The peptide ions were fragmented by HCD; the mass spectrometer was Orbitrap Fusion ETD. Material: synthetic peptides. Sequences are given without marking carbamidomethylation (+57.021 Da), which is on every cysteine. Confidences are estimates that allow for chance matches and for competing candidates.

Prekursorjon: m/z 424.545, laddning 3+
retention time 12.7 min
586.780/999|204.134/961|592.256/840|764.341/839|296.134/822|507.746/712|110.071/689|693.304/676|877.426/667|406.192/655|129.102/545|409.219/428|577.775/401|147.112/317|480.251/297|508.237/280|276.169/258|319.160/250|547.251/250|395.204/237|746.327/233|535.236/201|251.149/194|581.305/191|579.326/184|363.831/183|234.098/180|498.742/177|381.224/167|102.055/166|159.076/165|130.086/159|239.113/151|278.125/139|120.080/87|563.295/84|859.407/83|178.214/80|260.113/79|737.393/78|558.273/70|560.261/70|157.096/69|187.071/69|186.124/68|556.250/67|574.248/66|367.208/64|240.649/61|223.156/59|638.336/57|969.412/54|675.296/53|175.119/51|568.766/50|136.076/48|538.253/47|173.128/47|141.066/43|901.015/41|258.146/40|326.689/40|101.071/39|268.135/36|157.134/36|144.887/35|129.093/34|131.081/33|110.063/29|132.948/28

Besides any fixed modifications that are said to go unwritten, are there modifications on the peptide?
No modification to report.

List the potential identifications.
VGTHLATGESDGK 99%

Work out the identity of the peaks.
147.11 y1
204.13 y2
319.16 y3
406.19 y4
535.24 y5
592.26 y6
693.30 y7
764.34 y8
877.43 y9
507.75 y10^2+
558.27 y11^2+
586.78 y12^2+
157.10 b2
258.15 b3
395.20 b4
579.33 b6
737.39 b8
130.09 y1-NH3
186.12 y2-H2O
574.25 y6-H2O
675.30 y7-H2O
746.33 y8-H2O
859.41 y9-H2O
498.74 y10-H2O^2+
577.78 y12-H2O^2+
129.10 a2
367.21 a4
131.08 internal-GT-CO
141.07 internal-GT-H2O
159.08 internal-GT
187.07 internal-GE
223.16 internal-HL-CO
239.11 internal-TH
251.15 internal-HL
278.13 internal-GTH-H2O
296.13 internal-GTH
409.22 internal-GTHL
102.06 immonium E
110.07 immonium H

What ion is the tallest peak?
The ion at m/z 586.780 is y12^2+, corresponding to the last 12 residues (GTHLATGESDGK), charge 2+.

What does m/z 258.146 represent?
m/z 258.146 = b3; the first 3 residues (VGT), charge 1+.

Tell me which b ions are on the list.
b2, b3, b4, b6 and b8.

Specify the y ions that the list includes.
y1, y2, y3, y4, y5, y6, y7, y8, y9, y10, y11 and y12.